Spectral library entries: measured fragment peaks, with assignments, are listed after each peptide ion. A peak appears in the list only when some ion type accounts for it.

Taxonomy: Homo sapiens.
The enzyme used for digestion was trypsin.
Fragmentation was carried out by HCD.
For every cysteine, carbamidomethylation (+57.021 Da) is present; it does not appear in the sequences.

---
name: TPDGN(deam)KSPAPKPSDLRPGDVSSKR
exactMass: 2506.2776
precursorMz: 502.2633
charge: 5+
mz: [169.098,171.112,175.119,185.090,213.086,226.154,288.675,351.155,372.214,390.247,471.918,477.277,482.052,482.251,482.452,498.659,498.858,499.061,546.967,557.814,570.642,602.997,632.005,639.818,644.652,697.329,707.373,745.360,771.419,819.943]
h: [7,19,10,7,7,36,35,8,100,15,34,20,40,61,32,12,26,15,31,28,7,52,10,12,18,21,74,28,8,17]
assignment: ["internal-PA","a2","y1","internal-SP","internal-PD","internal-PK","y5(2+)","b7(2+)","y10(3+)","y3","y13(3+)","y4","y23(5+)","y23(5+)+i","y23(5+)+2i","prec-18(5+)","prec-17(5+)","prec-17(5+)+i","y15(3+)","y10(2+)","y16(3+)","y17(3+)","y18(3+)","b13(2+)","b19(3+)","b14(2+)","y13(2+)","b15-17(2+)","y14(2+)","y15(2+)"]
P(correct): 98%

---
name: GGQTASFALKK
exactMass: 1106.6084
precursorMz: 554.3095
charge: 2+
mz: [101.071,115.050,120.080,129.102,130.085,147.112,173.091,186.086,215.113,242.184,243.107,275.206,306.143,326.144,327.129,344.154,377.180,388.289,397.185,415.190,459.324,488.283,488.777,497.284,516.791,525.795,545.304,606.395,693.426,764.463,847.491,865.509]
h: [73,44,12,58,13,30,9,12,14,14,39,35,16,13,7,22,10,12,12,10,18,18,40,8,6,10,27,21,70,83,7,100]
assignment: ["Imm-Q","b2","Imm-F","y1-18","y1-17","y1","internal-TA","internal-GQ","a3","internal-LK","b3","y2","internal-ASF","b4-18","b4-17","b4","internal-ASFA","y3","b5-18","b5","y4","y9-18(2+)","y9-17(2+)","y9(2+)","y10-18(2+)","y10(2+)","prec-18(2+)","y5","y6","y7","y8-18","y8"]
P(correct): 99%

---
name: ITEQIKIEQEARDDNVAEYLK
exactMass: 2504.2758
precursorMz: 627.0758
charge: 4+
mz: [129.102,130.086,136.076,147.112,187.144,197.128,203.103,215.139,231.097,240.097,242.186,258.107,260.196,359.155,423.263,472.239,552.300,623.340,640.995,647.323,711.845,721.372,764.387,775.873,776.371,798.071,840.393,892.443,892.948,896.939,960.984,1017.529,1081.557]
h: [30,14,34,23,45,12,12,25,11,8,7,11,14,18,14,7,7,12,9,19,7,10,53,12,15,100,26,6,11,32,35,17,6]
assignment: ["y1-18","y1-17","Imm-Y","y1","a2","b2-18","internal-TE-28","b2","internal-TE","internal-EQ-18","y2-18","internal-EQ","y2","internal-TEQ","y3","b4","y4","y5","y16(3+)","y11(2+)","y12(2+)","y18(3+)","y19(3+)","y13(2+)","y13(2+)+i","y20(3+)","y14(2+)","b15(2+)","b15(2+)+i","y15(2+)","y16(2+)","y17(2+)","y18(2+)"]
P(correct): 99%

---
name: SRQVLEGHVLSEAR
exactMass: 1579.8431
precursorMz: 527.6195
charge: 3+
mz: [102.055,110.071,158.092,167.092,175.118,195.087,209.139,227.113,229.128,237.133,244.138,246.155,294.154,375.197,406.222,434.734,443.269,454.238,462.228,471.266,503.773,521.616,557.298,560.315,575.312,584.349,594.825,659.342,660.848,668.350,674.379,685.398,713.391,742.416,770.411,811.435,868.459,907.471]
h: [4,85,4,10,12,8,4,3,3,3,3,34,3,3,9,9,3,73,31,8,22,6,3,6,100,9,3,5,3,4,57,4,25,5,63,4,5,13]
assignment: ["Imm-E","Imm-H","y1-17","internal-GH-28","y1","internal-GH","internal-HV-28","b2-17","y2-17","internal-HV","b2","y2","internal-GHV","y3","y7(2+)","y8(2+)","a4","b8(2+)","y4","b4","b9(2+)","prec-18(3+)","y5-18","b10(2+)","y5","b5","b11-18(2+)","b12-18(2+)","y12-17(2+)","b12(2+)","y6","a6","b6","a7","b7","y7","y8","b8"]
P(correct): 99%